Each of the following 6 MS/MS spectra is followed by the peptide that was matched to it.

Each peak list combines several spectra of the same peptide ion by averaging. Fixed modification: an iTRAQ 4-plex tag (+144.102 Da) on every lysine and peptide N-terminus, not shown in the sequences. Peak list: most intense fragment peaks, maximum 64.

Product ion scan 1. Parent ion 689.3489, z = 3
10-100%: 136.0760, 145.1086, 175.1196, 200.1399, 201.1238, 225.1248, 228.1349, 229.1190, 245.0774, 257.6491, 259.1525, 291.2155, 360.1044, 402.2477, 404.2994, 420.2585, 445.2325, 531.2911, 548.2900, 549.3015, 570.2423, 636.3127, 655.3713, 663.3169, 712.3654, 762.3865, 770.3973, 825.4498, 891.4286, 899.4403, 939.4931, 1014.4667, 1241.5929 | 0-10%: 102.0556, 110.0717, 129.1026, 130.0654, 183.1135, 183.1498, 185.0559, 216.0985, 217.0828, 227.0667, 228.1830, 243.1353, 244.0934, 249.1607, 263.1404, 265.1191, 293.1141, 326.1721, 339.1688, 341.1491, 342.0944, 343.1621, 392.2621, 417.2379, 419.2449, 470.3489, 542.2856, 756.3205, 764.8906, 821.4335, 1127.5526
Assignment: NWPIDEDINIYEEK - 99%
Peak annotations:
mz,ion
102.0556,immonium E
136.0760,immonium Y
145.1086,whole tag
200.1399,int(IN-CO)
201.1238,int(ID-CO)
217.0828,int(DE-CO)
227.0667,int(DE-H2O)
228.1349,int(IN)
229.1190,int(ID)
245.0774,int(DE)
259.1525,b1
265.1191,int(YE-CO)
291.2155,y1
293.1141,int(YE)
326.1721,int(PID)
342.0944,int(DED-H2O)
343.1621,int(DIN)
360.1044,int(DED)
402.2477,y2-H2O
417.2379,a2
420.2585,y2
445.2325,b2
531.2911,y3-H2O
542.2856,b3
549.3015,y3
570.2423,int(PIDED)
655.3713,b4
712.3654,y4
770.3973,b5
825.4498,y5
899.4403,b6
939.4931,y6
1014.4667,b7
1127.5526,b8
1241.5929,b9

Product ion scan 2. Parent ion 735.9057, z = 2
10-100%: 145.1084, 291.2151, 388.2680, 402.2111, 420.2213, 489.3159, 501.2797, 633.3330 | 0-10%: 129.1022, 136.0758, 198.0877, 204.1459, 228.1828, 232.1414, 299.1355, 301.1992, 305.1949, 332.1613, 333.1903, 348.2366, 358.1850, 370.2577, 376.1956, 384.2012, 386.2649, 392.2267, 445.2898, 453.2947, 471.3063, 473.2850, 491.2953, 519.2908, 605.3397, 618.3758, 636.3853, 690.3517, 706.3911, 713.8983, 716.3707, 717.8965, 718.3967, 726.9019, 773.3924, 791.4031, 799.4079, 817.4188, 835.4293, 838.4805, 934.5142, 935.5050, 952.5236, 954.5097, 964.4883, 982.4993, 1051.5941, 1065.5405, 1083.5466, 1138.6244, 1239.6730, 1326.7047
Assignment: STSVNTTFTPK - 99%
Peak annotations:
mz,ion
145.1084,whole tag
204.1459,a1
232.1414,b1
291.2151,y1
305.1949,a2
333.1903,b2
370.2577,y2-H2O
388.2680,y2
392.2267,a3
402.2111,b3-H2O
420.2213,b3
471.3063,y3-H2O
489.3159,y3
491.2953,a4
501.2797,b4-H2O
519.2908,b4
605.3397,a5
618.3758,y4-H2O
633.3330,b5
636.3853,y4
716.3707,b6-H2O
726.9019,precursor-H2O 2+
817.4188,b7-H2O
835.4293,b7
838.4805,y6
934.5142,y7-H2O
935.5050,y7-NH3
952.5236,y7
954.5097,a8
964.4883,b8-H2O
982.4993,b8
1051.5941,y8
1065.5405,b9-H2O
1083.5466,b9
1138.6244,y9
1239.6730,y10

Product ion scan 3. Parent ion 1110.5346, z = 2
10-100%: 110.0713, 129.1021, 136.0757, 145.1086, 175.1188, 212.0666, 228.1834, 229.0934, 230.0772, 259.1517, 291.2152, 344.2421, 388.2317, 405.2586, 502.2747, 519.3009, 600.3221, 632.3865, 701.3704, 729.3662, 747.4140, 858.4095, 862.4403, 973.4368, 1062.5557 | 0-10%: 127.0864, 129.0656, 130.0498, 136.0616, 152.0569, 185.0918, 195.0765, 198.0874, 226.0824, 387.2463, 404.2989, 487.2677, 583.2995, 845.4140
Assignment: NLNNEEDNASLDDINNK - 99%
Peak annotations:
mz,ion
145.1086,whole tag
229.0934,int(NN)
230.0772,int(DN)
259.1517,b1
291.2152,y1
344.2421,a2
387.2463,y2-H2O
388.2317,y2-NH3
405.2586,y2
502.2747,y3-NH3
519.3009,y3
583.2995,b4-NH3
600.3221,b4
632.3865,y4
701.3704,a5
729.3662,b5
747.4140,y5
845.4140,y6-NH3
858.4095,b6
862.4403,y6
973.4368,b7
1062.5557,y8

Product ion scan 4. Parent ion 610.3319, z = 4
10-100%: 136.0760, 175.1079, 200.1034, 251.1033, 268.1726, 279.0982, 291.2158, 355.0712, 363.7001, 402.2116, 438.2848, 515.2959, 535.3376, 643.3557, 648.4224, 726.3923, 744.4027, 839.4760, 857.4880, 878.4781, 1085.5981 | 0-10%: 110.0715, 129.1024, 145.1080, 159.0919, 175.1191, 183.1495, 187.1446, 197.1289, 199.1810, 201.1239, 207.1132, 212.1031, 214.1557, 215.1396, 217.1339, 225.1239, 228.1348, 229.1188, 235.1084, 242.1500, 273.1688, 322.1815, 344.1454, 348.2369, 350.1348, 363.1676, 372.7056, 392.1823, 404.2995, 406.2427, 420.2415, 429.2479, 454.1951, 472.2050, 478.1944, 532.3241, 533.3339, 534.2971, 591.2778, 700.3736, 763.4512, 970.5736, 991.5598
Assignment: QEIQTILDYAQIDDLPFK - 99%
Peak annotations:
mz,ion
136.0760,immonium Y
145.1080,whole tag
187.1446,int(TI-CO)
197.1289,int(TI-H2O)
200.1034,int(AQ)
201.1239,int(LD-CO)
207.1132,int(YA-CO)
214.1557,int(IQ-CO)
215.1396,int(TI)
229.1188,int(LD)
235.1084,int(YA)
242.1500,int(IQ)
251.1033,int(DY-CO)
268.1726,y3 2+
273.1688,b1
279.0982,int(DY)
291.2158,y1
344.1454,int(IDD)
350.1348,int(DYA)
363.1676,int(YAQ)
392.1823,int(LDY)
402.2116,b2
438.2848,y2
472.2050,int(QIDD)
478.1944,int(DYAQ)
515.2959,b3
535.3376,y3
643.3557,b4
648.4224,y4
726.3923,b5-H2O
744.4027,b5
763.4512,y5
839.4760,b6-H2O
857.4880,b6
878.4781,y6
970.5736,b7
991.5598,y7
1085.5981,b8

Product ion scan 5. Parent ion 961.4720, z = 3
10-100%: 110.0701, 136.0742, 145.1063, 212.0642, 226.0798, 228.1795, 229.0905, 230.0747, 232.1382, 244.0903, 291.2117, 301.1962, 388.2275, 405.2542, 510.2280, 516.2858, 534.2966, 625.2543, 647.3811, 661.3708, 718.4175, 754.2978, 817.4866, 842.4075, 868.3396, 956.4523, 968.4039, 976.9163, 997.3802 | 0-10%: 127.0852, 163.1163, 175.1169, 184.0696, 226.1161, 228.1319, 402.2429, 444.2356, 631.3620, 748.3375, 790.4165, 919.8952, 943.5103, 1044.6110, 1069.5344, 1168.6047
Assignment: SYDDENEPKENNDNIVALENK - 99%
Peak annotations:
mz,ion
136.0742,immonium Y
145.1063,whole tag
226.0798,int(EN-H2O)
228.1319,int(NI)
229.0905,int(NN)
230.0747,int(ND)
232.1382,b1
244.0903,int(EN)
291.2117,y1
388.2275,y2-NH3
402.2429,int(KE)
405.2542,y2
510.2280,b3
516.2858,y3-H2O
534.2966,y3
625.2543,b4
647.3811,y4
718.4175,y5
748.3375,b10 2+
754.2978,b5
817.4866,y6
842.4075,int(PKENND)
868.3396,b6
919.8952,b13 2+
943.5103,y14 2+
968.4039,b14-NH3 2+
976.9163,b14 2+
997.3802,b7
1044.6110,y8

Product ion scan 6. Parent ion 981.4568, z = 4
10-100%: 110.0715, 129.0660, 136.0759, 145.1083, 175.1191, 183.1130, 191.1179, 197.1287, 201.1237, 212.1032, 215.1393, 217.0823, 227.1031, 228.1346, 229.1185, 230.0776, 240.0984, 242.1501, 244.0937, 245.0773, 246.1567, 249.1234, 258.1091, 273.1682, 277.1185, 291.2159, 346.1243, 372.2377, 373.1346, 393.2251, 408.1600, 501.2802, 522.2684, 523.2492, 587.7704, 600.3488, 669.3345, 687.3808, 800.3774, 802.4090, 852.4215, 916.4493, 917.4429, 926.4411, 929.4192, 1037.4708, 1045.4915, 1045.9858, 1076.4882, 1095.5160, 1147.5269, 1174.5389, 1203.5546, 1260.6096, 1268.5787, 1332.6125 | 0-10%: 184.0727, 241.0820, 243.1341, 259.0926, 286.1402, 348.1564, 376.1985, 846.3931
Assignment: QVEVSDNEEAADKEEEVTDEQLAFEMFEFAR - 99%
Peak annotations:
mz,ion
145.1083,whole tag
175.1191,y1
183.1130,int(VT-H2O)
201.1237,int(VT)
217.0823,int(TD)
229.1185,int(VE)
230.0776,int(DN)
240.0984,int(EQ-H2O)
241.0820,int(EE-H2O)
242.1501,int(QL)
244.0937,int(NE)
245.0773,int(DE)
246.1567,y2
249.1234,int(FE-CO)
258.1091,int(EQ)
259.0926,int(EE)
273.1682,b1
277.1185,int(FE)
346.1243,int(TDE)
348.1564,int(AFE)
372.2377,b2
373.1346,int(NEE)
376.1985,y3-NH3
393.2251,y3
408.1600,int(FEM)
501.2802,b3
522.2684,y4
600.3488,b4
669.3345,y5
687.3808,b5
800.3774,y6
802.4090,b6
852.4215,b13 2+
916.4493,b7
929.4192,y7
1037.4708,b16-NH3 2+
1045.4915,b8
1045.9858,b16 2+
1076.4882,y8
1095.5160,b17 2+
1147.5269,y9
1174.5389,b9
1203.5546,b19 2+
1260.6096,y10

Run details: The sample originates from Plasmodium falciparum. Fragmentation type: HCD.